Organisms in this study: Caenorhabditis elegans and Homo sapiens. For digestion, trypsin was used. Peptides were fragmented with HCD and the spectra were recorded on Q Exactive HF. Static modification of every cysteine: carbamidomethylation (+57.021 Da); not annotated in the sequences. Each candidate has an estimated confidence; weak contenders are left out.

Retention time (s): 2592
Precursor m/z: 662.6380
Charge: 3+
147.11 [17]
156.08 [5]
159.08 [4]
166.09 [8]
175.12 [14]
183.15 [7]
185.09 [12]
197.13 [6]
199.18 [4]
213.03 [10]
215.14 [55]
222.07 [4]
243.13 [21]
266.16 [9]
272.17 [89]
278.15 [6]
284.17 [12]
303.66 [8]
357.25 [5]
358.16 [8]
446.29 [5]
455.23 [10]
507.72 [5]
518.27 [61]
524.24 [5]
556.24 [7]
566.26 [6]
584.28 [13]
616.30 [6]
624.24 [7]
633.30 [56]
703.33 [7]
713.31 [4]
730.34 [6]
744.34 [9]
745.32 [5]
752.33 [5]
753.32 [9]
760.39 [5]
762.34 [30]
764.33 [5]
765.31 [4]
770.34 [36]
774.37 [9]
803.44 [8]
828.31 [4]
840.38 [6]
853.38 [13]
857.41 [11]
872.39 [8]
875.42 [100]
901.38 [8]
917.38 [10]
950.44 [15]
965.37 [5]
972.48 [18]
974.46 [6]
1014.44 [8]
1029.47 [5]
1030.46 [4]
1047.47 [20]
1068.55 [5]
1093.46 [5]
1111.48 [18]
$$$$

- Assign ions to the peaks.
  147.11 y1 | 284.17 y2 | 455.23 y4 | 584.28 y5 | 770.34 y7 | 917.38 y8 | 1014.44 y9 | 507.72 y9 2+ | 1111.48 y10 | 556.24 y10 2+ | 872.39 y15 2+ | 243.13 b2 | 358.16 b3 | 760.39 b6 | 875.42 b7 | 972.48 b8 | 266.16 y2-H2O | 566.26 y5-H2O | 752.33 y7-H2O | 753.32 y7-NH3 | 853.38 y8-CH4SO | 1093.46 y10-H2O | 524.24 y10-CH4SO 2+ | 857.41 b7-H2O | 215.14 a2 | 518.27 internal-DFRV

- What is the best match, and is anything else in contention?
  LEDFRVDPPM(ox)GEEGNHK
Estimated confidence: confident, 99%
Alternative assignments: none found

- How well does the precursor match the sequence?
  Since the calculated m/z is 662.6389, the error works out to -1.4 ppm.

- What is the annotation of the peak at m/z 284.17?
  Assignment for m/z 284.17: y2, i.e. the last 2 residues (HK), charge 1+.

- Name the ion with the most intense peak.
  m/z 875.42 is identified as b7, representing the first 7 residues (LEDFRVD), charge 1+.

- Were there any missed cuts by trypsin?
  The number of missed sites is 1: after R5.